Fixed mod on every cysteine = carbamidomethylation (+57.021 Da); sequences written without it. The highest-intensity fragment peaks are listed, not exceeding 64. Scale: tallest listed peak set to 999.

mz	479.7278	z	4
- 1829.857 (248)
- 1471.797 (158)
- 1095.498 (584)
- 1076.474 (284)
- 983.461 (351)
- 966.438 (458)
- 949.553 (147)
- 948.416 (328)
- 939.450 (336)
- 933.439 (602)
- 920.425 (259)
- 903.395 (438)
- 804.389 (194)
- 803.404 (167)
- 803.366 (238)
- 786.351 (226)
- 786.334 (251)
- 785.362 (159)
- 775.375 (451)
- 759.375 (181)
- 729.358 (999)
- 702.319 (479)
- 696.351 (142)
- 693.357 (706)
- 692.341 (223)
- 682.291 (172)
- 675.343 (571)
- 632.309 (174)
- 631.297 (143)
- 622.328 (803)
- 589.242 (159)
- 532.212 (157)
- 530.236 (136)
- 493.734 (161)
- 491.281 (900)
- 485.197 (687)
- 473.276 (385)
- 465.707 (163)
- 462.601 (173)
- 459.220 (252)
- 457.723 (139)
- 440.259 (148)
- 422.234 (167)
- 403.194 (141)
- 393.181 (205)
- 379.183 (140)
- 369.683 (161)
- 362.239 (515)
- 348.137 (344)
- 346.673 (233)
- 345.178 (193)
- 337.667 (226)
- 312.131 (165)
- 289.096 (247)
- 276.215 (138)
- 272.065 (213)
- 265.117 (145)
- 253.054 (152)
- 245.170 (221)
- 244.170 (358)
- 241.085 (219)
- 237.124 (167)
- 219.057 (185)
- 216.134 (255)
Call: CQDKGLTYQEAMESKK, 99%
Mods: only the fixed ones
Precursor mass error: +0.3 ppm
Bond coverage: 10 of 15
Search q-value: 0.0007
Protein: Large ribosomal subunit protein mL60 (MRPL31, P14063)
Location: 54-69
Neutral mass: 1914.882 Da
Order not fixed by the main ion series: C1-Q2, D3-K4, Q9-E10, S14-K16
Ion assignments: 491.281 = y4 | 622.328 = y5 | 693.357 = y6 | 933.439 = y8-17 | 1095.498 = y9-18 | 675.343 = y6-18 | 362.239 = y3 | 702.319 = b6 | 966.438 = b8 | 775.375 = a7 | 473.276 = y4-18 | 948.416 = b8-18 | 1076.474 = b9-18 | 216.134 = internal SK | 289.096 = b2 | 803.366 = b7 | 786.351 = b7-17 | 272.065 = b2-17 | 393.181 = b7-18^2 | 804.389 = y7-18 | 345.178 = internal ESK | 237.124 = internal TY-28 | 589.242 = b5 | 785.362 = b7-18 | 532.212 = b4 | 265.117 = internal TY | 403.194 = y7-17^2

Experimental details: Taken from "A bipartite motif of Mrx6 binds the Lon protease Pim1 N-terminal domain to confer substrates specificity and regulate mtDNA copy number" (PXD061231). The sample is from Saccharomyces cerevisiae. Recorded for this sample: material: mitochondria. The proteins were cleaved with trypsin. The instrument in this experiment was impact II. Where isotope peaks gave a fragment's charge, it was converted to its singly charged m/z.